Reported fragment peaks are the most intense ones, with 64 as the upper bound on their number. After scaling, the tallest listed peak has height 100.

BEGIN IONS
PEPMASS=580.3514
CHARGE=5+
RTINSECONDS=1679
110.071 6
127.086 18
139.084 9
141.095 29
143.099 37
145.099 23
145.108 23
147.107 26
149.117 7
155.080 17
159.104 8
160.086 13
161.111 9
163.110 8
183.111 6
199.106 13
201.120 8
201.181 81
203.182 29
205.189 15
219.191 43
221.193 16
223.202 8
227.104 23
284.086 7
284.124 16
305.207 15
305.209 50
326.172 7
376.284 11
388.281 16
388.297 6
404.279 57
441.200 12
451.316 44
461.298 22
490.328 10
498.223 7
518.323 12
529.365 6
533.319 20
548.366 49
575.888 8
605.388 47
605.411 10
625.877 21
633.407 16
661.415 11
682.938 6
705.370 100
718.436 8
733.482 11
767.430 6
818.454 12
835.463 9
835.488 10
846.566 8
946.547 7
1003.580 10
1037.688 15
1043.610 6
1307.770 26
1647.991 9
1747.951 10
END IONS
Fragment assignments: 451.316 [y1], 548.366 [y2], 605.388 [y3], 1037.688 [y4], 575.888 [y5^2], 633.407 [y6^2], 682.938 [y7^2], 1647.991 [y10], 404.279 [b1], 533.319 [b2], 705.370 [b4], 818.454 [b5], 625.877 [b6^2], 1307.770 [b7], 767.430 [b9^2], 1747.951 [b11], 376.284 [a1], 284.124 [int. GPE], 326.172 [int. PEV], 661.415 [int. DIK(+304.21)], 718.436 [int. GDIK(+304.21)], 305.209 [tag ion]
Proposed sequence: (+304.21)-VEGDIK(+304.21)GPEVDIK(+304.21)GPK(+304.21) (tentative); alternatively (+304.21)-VEGDLK(+304.21)GPEVDIK(+304.21)GPK(+304.21) (tentative)
The I/L forms fit the peaks equally well.

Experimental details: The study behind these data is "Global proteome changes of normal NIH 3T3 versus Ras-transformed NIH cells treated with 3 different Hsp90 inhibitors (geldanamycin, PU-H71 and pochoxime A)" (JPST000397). The sample was sourced from Mus musculus. Sample conditions: material: cultured fibroblast cells; time: 24 h treatment; medium: DMEM with 10% fetal bovine serum; mixed in run: normal NIH-3T3 and Ras-transformed NIH-3T3 cells treated with vehicle (DMSO), geldanamycin, PU-H71 or pochoxime A. For digestion, trypsin was used. The instrument used was TripleTOF 5600.